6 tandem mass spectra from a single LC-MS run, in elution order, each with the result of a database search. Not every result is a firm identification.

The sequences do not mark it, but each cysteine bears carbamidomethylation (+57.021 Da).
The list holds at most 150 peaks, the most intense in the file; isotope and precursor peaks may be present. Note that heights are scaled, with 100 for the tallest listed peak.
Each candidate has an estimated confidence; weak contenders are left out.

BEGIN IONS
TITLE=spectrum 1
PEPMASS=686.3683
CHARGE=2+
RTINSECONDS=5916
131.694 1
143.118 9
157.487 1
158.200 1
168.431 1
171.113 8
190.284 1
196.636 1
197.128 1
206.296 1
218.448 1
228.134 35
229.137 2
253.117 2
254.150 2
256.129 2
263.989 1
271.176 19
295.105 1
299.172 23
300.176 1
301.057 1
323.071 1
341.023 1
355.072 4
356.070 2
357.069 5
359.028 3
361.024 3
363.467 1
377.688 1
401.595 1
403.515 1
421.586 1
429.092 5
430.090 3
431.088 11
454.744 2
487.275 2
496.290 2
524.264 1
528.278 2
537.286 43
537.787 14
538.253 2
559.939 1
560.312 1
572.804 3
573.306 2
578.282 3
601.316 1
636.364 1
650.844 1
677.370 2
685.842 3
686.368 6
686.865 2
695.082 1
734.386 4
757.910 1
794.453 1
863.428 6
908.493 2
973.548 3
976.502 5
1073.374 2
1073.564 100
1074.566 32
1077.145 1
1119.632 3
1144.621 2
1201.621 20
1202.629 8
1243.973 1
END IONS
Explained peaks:
| m/z | ion |
|---|---|
| 253.117 | y2+ |
| 578.282 | y4+ |
| 734.386 | y5+ |
| 863.428 | y6+ |
| 976.502 | y7+ |
| 1073.564 | y8+ |
| 537.286 | y8++ |
| 572.804 | y9++ |
| 1201.621 | y10+ |
| 601.316 | y10++ |
| 650.844 | y11++ |
| 171.113 | b2+ |
| 228.134 | b3+ |
| 299.172 | b4+ |
| 794.453 | b8+ |
| 560.312 | b10++ |
| 528.278 | y8-H2O++ |
| 143.118 | a2+ |
| 271.176 | a4+ |
| 686.368 | precursor++ |
| 496.290 | internal PIER |
| 229.137 | b3+ M+1 |
| 300.176 | b4+ M+1 |
| 537.787 | y8++ M+1 |
| 573.306 | y9++ M+1 |
| 686.865 | precursor++ M+1 |
| 1074.566 | y8+ M+1 |
| 1202.629 | y10+ M+1 |
Top candidate: AVGAPIERPK(succ)SF (probable)
Backbone bonds with an ion: 9 of 11
Protein's organism: Saccharomyces cerevisiae
Specificity: one end was not made by the enzyme

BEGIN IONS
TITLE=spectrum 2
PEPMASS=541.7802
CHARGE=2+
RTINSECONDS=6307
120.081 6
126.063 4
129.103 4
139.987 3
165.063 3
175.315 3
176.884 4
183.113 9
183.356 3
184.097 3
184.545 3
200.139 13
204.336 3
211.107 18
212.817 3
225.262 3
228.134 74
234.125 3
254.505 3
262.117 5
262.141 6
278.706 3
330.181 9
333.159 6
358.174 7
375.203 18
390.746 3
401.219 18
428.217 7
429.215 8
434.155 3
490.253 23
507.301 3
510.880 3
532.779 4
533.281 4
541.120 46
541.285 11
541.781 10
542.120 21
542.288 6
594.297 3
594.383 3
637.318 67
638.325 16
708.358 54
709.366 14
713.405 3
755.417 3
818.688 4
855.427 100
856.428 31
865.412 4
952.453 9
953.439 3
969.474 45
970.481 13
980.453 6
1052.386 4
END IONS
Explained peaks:
| m/z | ion |
|---|---|
| 262.141 | y2+ |
| 490.253 | y3+ |
| 637.318 | y4+ |
| 708.358 | y5+ |
| 855.427 | y6+ |
| 428.217 | y6++ |
| 969.474 | y7+ |
| 228.134 | b2+ |
| 375.203 | b3+ |
| 129.103 | y1-H2O+ |
| 952.453 | y7-NH3+ |
| 211.107 | b2-NH3+ |
| 358.174 | b3-NH3+ |
| 429.215 | b4-NH3+ |
| 200.139 | a2+ |
| 532.779 | precursor-H2O++ |
| 541.781 | precursor++ |
| 234.125 | internal NF-CO |
| 262.117 | internal NF |
| 333.159 | internal NFA |
| 594.297 | internal FAFK(succ) |
| 120.081 | F immonium |
| 533.281 | precursor-H2O++ M+1 |
| 542.288 | precursor++ M+1 |
| 638.325 | y4+ M+1 |
| 709.366 | y5+ M+1 |
| 856.428 | y6+ M+1 |
| 970.481 | y7+ M+1 |
Top candidate: LNFAFK(succ)DK (probable)
Backbone bonds with an ion: 6 of 7
Specificity: one end was not made by the enzyme

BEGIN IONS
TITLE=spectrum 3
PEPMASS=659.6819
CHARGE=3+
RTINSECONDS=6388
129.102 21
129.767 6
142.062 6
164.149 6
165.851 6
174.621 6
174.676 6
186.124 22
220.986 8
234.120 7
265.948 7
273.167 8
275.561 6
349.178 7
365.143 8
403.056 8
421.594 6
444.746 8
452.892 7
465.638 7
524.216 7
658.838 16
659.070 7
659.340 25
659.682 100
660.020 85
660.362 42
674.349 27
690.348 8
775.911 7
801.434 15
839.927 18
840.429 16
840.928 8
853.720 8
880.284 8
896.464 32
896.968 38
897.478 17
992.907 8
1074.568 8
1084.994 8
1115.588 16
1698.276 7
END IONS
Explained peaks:
| m/z | ion |
|---|---|
| 349.178 | y3+ |
| 674.349 | y6+ |
| 690.348 | y12++ |
| 839.927 | y15++ |
| 896.464 | y16++ |
| 186.124 | b2+ |
| 1074.568 | b10+ |
| 659.682 | precursor+++ |
| 660.020 | precursor+++ M+1 |
| 840.429 | y15++ M+1 |
| 840.928 | y15++ M+2 |
| 896.968 | y16++ M+1 |
Top candidate: GKLEGIDVFDTKPLDSSR (probable)
Backbone bonds with an ion: 6 of 17
Protein's organism: Saccharomyces cerevisiae
Specificity: one end was not made by the enzyme

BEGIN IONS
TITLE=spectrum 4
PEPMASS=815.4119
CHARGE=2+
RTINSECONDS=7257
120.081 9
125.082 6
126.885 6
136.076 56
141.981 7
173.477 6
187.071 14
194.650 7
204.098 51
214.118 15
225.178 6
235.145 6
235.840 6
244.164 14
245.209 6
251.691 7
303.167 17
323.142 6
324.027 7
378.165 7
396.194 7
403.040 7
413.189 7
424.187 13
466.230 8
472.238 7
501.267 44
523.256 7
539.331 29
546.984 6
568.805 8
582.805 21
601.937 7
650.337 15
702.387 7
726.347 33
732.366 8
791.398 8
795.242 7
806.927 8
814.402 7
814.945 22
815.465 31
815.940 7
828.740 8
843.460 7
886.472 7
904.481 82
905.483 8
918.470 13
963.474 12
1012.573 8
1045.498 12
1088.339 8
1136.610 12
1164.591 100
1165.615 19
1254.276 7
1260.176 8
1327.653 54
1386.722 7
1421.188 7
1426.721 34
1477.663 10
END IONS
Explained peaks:
| m/z | ion |
|---|---|
| 204.098 | y2+ |
| 303.167 | y3+ |
| 466.230 | y4+ |
| 726.347 | y6+ |
| 791.398 | b7+ |
| 396.194 | b7++ |
| 904.481 | b8+ |
| 501.267 | b9++ |
| 1164.591 | b10+ |
| 582.805 | b10++ |
| 1327.653 | b11+ |
| 1426.721 | b12+ |
| 187.071 | y2-NH3+ |
| 886.472 | b8-H2O+ |
| 214.118 | internal VN |
| 424.187 | internal PYY |
| 472.238 | internal LKDD |
| 523.256 | internal PYYV |
| 120.081 | F immonium |
| 136.076 | Y immonium |
| 905.483 | b8+ M+1 |
Top candidate: ATFLKDDLPYYVNA (probable)
Backbone bonds with an ion: 6 of 13
Protein's organism: Saccharomyces cerevisiae
Specificity: one end was not made by the enzyme

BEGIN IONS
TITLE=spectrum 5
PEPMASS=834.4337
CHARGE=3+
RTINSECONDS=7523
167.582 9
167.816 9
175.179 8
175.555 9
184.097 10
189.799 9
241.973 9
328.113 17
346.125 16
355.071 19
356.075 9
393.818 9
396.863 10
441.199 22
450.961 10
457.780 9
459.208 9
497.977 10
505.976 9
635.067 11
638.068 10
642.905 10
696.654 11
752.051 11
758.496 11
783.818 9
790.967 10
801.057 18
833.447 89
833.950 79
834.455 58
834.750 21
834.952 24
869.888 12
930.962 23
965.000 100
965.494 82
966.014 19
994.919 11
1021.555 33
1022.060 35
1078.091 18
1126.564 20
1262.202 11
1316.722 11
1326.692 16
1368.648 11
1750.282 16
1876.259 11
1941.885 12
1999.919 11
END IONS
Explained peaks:
| m/z | ion |
|---|---|
| 965.000 | y16++ |
| 1021.555 | y17++ |
| 1078.091 | y18++ |
| 346.125 | b3+ |
| 459.208 | b4+ |
| 328.113 | b3-H2O+ |
| 441.199 | b4-H2O+ |
| 965.494 | y16++ M+1 |
| 1022.060 | y17++ M+1 |
Top candidate: ESELLGGTFKSTLDREYITLK(succ) picked at isotope +1 (unlikely); alternatively ESELLGGTFK(succ)STLDREYITLK picked at isotope +1 (unlikely)
The fragments leave the site open.

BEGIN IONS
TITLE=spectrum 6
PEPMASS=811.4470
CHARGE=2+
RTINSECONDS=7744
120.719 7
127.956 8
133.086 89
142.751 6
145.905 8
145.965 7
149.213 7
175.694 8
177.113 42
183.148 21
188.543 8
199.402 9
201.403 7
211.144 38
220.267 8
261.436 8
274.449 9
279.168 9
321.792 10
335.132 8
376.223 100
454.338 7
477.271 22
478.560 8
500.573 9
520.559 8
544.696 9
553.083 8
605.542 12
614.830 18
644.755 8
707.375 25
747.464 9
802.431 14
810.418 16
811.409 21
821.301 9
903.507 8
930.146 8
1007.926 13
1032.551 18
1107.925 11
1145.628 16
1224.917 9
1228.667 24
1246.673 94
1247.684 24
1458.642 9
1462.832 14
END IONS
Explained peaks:
| m/z | ion |
|---|---|
| 279.168 | y2+ |
| 376.223 | y3+ |
| 477.271 | y4+ |
| 707.375 | b7+ |
| 903.507 | b9+ |
| 1032.551 | b10+ |
| 1145.628 | b11+ |
| 1246.673 | b12+ |
| 1228.667 | b12-H2O+ |
| 614.830 | b12-H2O++ |
| 802.431 | precursor-H2O++ |
| 183.148 | internal IP-CO |
| 211.144 | internal IP |
| 1247.684 | b12+ M+1 |
Top candidate: TSGGYKIPVELTPLF (probable)
Backbone bonds with an ion: 6 of 14
Protein's organism: Saccharomyces cerevisiae
Specificity: one end was not made by the enzyme

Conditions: The sample originates from Saccharomyces cerevisiae. Recorded for this sample: material: mitochondria (mitoplasts); genotype: wild type; extract: anti-succinyllysine enrichment. Digestion was done with trypsin. Mass spectrometer: LTQ Orbitrap Elite. Fragmentation method: HCD.